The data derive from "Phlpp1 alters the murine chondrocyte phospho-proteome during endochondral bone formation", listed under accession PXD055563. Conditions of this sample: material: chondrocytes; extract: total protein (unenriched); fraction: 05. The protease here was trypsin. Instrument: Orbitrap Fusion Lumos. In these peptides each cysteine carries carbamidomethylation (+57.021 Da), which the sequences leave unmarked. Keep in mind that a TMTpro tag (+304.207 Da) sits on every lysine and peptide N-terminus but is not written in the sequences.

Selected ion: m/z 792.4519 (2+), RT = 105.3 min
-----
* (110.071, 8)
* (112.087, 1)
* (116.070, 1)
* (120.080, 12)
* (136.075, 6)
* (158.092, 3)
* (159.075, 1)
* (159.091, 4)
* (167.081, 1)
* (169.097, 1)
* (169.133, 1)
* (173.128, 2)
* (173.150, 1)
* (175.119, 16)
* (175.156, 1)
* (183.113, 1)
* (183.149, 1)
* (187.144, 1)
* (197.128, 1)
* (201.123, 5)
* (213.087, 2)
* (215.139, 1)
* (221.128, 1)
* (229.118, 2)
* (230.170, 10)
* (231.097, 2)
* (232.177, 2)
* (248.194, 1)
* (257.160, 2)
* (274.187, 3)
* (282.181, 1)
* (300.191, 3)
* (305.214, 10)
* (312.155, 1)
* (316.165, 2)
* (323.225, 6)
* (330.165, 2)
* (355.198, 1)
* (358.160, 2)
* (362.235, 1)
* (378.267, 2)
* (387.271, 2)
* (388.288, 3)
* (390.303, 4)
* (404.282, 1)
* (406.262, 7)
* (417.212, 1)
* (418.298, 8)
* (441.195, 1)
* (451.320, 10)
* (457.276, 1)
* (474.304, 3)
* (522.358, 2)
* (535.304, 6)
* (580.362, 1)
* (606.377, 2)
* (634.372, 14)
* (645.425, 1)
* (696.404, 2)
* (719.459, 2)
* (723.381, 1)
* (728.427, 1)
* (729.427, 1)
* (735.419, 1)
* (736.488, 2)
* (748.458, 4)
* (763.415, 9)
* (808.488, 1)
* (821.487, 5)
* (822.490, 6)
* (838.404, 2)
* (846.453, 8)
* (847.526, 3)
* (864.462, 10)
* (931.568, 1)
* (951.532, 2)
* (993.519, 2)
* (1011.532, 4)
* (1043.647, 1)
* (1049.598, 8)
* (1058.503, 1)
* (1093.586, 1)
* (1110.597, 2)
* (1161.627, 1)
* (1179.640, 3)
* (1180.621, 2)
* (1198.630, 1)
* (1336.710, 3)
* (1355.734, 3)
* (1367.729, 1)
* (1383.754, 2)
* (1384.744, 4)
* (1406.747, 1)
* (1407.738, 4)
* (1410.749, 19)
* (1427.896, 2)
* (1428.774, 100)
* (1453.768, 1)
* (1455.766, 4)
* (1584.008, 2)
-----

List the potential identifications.
TEVETFVSLVR (confidence 99%)

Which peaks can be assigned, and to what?
imm(R-NH3) 112.087 | imm(F) 120.080 | y1-NH3 158.092 | y1 175.119 | y2-NH3 257.160 | y2 274.187 | int(VSL-H2O) 282.181 | int(VSL) 300.191 | cleaved tag 305.214 | int(VET-H2O) 312.155 | int(VET) 330.165 | int(EVE) 358.160 | a1 378.267 | y3 387.271 | b1 406.262 | y4-NH3 457.276 | y4 474.304 | b2 535.304 | a3 606.377 | b3 634.372 | a4 735.419 | b4 763.415 | y7 821.487 | b5-H2O 846.453 | b5 864.462 | b6-H2O 993.519 | b6 1011.532 | y9 1049.598 | b7 1110.597

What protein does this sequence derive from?
Inositol 1,4,5-trisphosphate-gated calcium channel ITPR3 (Itpr3, P70227), residues 613 to 623.

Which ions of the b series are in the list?
b1, b2, b3, b4, b5, b6 and b7.

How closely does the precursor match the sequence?
Calculated m/z 792.4518 implies an error of +0.1 ppm.

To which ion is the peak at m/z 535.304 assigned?
m/z 535.304, ion b2, the first 2 residues (TE), charge 1+.